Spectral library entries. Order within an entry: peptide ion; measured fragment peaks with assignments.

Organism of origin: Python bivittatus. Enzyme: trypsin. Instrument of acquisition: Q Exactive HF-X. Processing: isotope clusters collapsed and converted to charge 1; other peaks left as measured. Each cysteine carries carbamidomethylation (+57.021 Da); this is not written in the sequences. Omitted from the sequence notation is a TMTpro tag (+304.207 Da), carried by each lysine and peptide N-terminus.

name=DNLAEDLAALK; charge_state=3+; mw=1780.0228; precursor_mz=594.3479
• 1217.63 → 1 [b9]
• 1163.76 → 1
• 1146.60 → 3 [b8]
• 1075.56 → 5 [b7]
• 962.47 → 100 [b6]
• 961.47 → 1
• 945.45 → 4 [b6-NH3]
• 944.46 → 2 [b6-H2O]
• 922.62 → 1
• 847.45 → 17 [b5]
• 718.40 → 61 [b4]
• 706.48 → 17 [y4]
• 701.38 → 1 [b4-NH3]
• 690.41 → 1 [a4]
• 647.37 → 66 [b3]
• 646.36 → 1
• 635.44 → 31 [y3]
• 619.37 → 7 [a3]
• 564.40 → 37 [y2]
• 563.40 → 1
• 534.28 → 26 [b2]
• 472.74 → 2
• 451.32 → 63 [y1]
• 450.32 → 2
• 429.20 → 2 [internal-LAED]
• 420.24 → 5 [b1]
• 388.29 → 3
• 358.16 → 1 [internal-EDL]
• 323.22 → 2
• 316.11 → 14 [internal-AED]
• 305.21 → 4 [intact tag]
• 301.68 → 1
• 300.16 → 2 [internal-DLA]
• 298.10 → 2 [internal-AED-H2O]
• 294.14 → 1
• 282.71 → 2 [y2++]
• 245.08 → 11 [internal-ED]
• 233.18 → 3
• 230.17 → 4
• 229.12 → 3 [internal-DL]
• 227.07 → 5 [internal-ED-H2O]
• 201.12 → 4 [internal-DL-CO]
• 201.09 → 7 [internal-AE]
• 185.13 → 2 [internal-LA]
• 173.09 → 1 [internal-AE-CO]
• 157.13 → 3 [internal-LA-CO]
• 143.08 → 1 [internal-AA]
• 136.08 → 1
• 120.08 → 2
• 115.09 → 1 [internal-AA-CO]
• 110.07 → 2
Match confidence: near certain